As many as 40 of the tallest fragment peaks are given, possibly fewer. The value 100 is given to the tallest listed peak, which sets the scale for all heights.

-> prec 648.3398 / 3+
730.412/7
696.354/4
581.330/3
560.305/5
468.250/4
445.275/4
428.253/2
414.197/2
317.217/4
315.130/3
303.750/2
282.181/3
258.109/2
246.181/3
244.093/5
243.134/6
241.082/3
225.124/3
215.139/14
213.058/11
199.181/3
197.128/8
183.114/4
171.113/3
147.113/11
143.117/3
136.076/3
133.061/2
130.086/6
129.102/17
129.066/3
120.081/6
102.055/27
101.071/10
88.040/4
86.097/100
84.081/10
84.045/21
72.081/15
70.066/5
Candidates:
1. EIKDLDQELEGLDQAVK - 90%
PTMs: none
Monoisotopic mass: 1941.9895 Da
Intensity explained: 85%
Backbone bonds with an ion: 7 of 16
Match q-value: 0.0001
From protein: Serine--tRNA ligase (serS, A0A3F3H1T6)
Location: 82-98
Organism: Fructobacillus tropaeoli
Measured neutral mass: 1941.998 Da
Order not fixed by the main ion series: E1-I2, K3-E10, G11-L12
Ion assignments: imm V at 72.08, imm E-H2O at 84.05, imm K-NH3 at 84.08, imm L/I at 86.10, imm D at 88.04, imm Q at 101.07, a1 at 102.06, y1-H2O at 129.10, y1-NH3 at 130.09, internal GL-CO at 143.12, y1 at 147.11, internal GL at 171.11, a2 at 215.14, b2-H2O at 225.12, b2 at 243.13, internal DQ at 244.09, y2 at 246.18, internal QE at 258.11, internal DQA at 315.13, y3 at 317.22, internal GLDQ at 414.20, y4-NH3 at 428.25, y4 at 445.28, b4-H2O at 468.25, y5 at 560.31, b5-H2O at 581.33, b6-H2O at 696.35, y7 at 730.41

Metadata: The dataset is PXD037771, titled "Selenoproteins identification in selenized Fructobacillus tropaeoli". The sample derives from Fructobacillus tropaeoli. Conditions of this sample: strain: CRL 2034; material: cell-free extract; medium: MRSf; time: 24 h growth; extract: size-exclusion chromatography selenium peak fraction, trypsin digest. The peptides result from digestion with trypsin. Instrument and fragmentation method: Q Exactive HF, HCD.